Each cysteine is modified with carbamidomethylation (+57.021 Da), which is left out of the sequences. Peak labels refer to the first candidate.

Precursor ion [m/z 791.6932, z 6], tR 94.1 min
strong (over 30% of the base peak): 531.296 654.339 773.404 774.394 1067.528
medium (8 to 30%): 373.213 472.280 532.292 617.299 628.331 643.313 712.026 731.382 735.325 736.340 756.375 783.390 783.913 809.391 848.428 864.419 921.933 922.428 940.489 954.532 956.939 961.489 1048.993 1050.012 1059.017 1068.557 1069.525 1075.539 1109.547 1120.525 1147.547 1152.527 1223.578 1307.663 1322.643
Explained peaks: {"y3 +PEK": 373.213, "y4 +V": 472.280, "y10": 1147.547, "y15²⁺": 864.419, "y16²⁺ +D": 921.933, "y13-H2O²⁺": 783.390, "y16²⁺ M+1": 922.428}
Best candidate: AHEAEMWEVHFHPSNPEHLFTCSEDGSLWHWDASTDVPEK [0.60]
Neutral mass: 4744.116 Da

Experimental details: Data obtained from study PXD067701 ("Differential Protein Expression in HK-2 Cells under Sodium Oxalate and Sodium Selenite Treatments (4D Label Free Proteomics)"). The sample analysed here came from Homo sapiens. The proteins were cleaved with trypsin. Fragmentation: HCD; instrument: Q Exactive.